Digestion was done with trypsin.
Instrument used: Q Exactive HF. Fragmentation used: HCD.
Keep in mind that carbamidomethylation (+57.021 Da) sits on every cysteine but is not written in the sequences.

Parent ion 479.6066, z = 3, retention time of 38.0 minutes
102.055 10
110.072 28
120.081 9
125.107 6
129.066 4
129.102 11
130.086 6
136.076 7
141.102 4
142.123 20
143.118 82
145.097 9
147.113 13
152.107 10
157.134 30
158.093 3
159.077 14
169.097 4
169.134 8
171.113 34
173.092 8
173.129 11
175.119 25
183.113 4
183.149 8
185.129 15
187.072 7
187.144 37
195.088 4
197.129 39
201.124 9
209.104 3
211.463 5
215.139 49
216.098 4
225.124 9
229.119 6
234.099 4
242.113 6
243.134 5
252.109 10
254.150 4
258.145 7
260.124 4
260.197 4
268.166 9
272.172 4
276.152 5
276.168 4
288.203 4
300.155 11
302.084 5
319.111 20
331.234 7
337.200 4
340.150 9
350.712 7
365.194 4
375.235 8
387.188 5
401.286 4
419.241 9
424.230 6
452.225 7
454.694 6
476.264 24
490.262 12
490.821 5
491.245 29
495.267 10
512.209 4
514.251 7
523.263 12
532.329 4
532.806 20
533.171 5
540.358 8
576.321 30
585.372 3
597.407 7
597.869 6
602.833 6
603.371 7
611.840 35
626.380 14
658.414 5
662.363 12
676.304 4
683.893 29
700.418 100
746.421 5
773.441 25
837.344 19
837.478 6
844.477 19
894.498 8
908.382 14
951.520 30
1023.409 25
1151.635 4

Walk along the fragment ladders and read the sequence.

Precursor m/z = 479.6066, charge = 3+, neutral mass = 1435.798 Da.

In the y series, reading runs from the C-terminus and begins at water plus a proton (19.018):
y1 175.119: +156.101 = R
y2 288.203: +113.084 = L/I
y3 401.286: +113.083 = L/I
y4 532.329: +131.043 = M
y5 603.371: +71.042 = A
y6 700.418: +97.047 = P
y7 837.478: +137.060 = H
y8 894.498: +57.020 = G
y9 951.520: +57.022 = G
y11 1151.635: +200.115 = possibly L/I + S, or T + V (order not shown)
Gap between the last y ion and the whole peptide (MH+): 285.17 = residues not identified by this step

Result: [gap 285.17][gap 200.115]GGHPAMLLR, incomplete where a mass is shown. Any L could be I.

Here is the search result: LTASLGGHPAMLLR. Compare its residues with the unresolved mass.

LTA weighs 285.169, for the gap of 285.17.
SL weighs 200.116, for the gap of 200.115.
Calculated mass 1435.797 Da; observed 1435.798 Da.

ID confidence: 99%
Identified fragments: 175.119 -> y1, 288.203 -> y2, 401.286 -> y3, 532.329 -> y4, 603.371 -> y5, 700.418 -> y6, 350.712 -> y6 2+, 837.478 -> y7, 419.241 -> y7 2+, 894.498 -> y8, 951.520 -> y9, 476.264 -> y9 2+, 532.806 -> y10 2+, 1151.635 -> y11, 576.321 -> y11 2+, 611.840 -> y12 2+, 662.363 -> y13 2+, 215.139 -> b2, 158.093 -> y1-NH3, 602.833 -> y12-H2O 2+, 197.129 -> b2-H2O, 268.166 -> b3-H2O, 187.144 -> a2, 242.113 -> internal TAS-H2O, 252.109 -> internal GGH, 258.145 -> internal SLG, 260.124 -> internal TAS, 365.194 -> internal LGGH, 110.072 -> immonium H